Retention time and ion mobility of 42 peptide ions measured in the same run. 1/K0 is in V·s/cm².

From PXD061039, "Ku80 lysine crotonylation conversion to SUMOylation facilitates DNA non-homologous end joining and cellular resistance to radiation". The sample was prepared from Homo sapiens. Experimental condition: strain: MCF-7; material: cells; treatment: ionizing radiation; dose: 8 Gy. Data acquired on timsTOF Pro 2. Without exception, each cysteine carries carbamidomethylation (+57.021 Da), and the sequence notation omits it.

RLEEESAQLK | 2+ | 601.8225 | 6.4 min | 0.944
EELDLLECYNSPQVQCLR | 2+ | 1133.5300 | 60.5 min | 1.258
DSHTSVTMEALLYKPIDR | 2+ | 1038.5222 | 46.3 min | 1.283
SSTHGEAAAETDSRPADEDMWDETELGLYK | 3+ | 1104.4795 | 45.4 min | 1.062
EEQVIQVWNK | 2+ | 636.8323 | 30.9 min | 0.950
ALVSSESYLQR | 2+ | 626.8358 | 23.7 min | 0.956
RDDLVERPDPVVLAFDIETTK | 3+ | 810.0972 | 62.4 min | 0.984
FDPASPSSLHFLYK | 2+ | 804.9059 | 47.6 min | 1.070
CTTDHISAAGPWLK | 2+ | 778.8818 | 27.8 min | 1.048
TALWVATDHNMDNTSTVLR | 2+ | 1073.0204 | 43.3 min | 1.260
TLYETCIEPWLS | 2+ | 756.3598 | 73.7 min | 1.034
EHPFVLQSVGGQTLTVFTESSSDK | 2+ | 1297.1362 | 62.2 min | 1.352
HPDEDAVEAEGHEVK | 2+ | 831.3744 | 6.6 min | 1.107
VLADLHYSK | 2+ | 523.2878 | 12.3 min | 0.886
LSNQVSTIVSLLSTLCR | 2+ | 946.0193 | 85.0 min | 1.163
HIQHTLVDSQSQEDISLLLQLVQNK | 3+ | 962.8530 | 77.2 min | 1.184
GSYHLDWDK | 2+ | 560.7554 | 16.8 min | 0.883
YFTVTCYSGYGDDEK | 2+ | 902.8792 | 35.4 min | 1.094
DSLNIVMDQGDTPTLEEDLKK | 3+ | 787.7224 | 53.6 min | 0.985
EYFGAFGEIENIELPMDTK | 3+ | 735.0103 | 79.8 min | 0.927
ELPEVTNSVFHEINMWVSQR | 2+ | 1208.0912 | 80.0 min | 1.300
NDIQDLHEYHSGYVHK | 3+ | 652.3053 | 10.1 min | 0.900
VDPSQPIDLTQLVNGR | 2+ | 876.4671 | 61.9 min | 1.099
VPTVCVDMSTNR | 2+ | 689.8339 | 25.9 min | 0.963
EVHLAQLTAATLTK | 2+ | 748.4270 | 37.2 min | 1.055
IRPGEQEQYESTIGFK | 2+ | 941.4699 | 25.1 min | 1.137
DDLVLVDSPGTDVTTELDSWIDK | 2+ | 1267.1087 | 83.7 min | 1.336
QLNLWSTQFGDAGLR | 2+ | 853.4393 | 62.3 min | 1.087
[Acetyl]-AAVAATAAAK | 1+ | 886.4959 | 17.6 min | 1.140
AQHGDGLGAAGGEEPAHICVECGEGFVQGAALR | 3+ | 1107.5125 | 44.0 min | 1.088
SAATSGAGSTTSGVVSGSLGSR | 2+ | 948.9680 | 18.1 min | 1.120
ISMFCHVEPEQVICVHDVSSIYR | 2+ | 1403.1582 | 57.2 min | 1.353
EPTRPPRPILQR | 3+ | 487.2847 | 8.0 min | 0.779
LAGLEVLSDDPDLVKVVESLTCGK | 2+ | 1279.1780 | 84.4 min | 1.314
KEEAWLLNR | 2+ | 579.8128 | 20.2 min | 0.901
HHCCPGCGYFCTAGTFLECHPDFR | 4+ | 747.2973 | 45.3 min | 0.953
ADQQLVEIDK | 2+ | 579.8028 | 19.2 min | 0.890
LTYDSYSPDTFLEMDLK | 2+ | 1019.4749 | 73.6 min | 1.179
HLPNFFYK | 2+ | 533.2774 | 29.8 min | 0.894
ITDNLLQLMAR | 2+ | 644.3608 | 61.6 min | 0.953
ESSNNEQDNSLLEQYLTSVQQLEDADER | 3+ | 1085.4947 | 81.8 min | 1.071
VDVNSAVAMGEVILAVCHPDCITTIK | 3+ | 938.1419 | 79.6 min | 1.165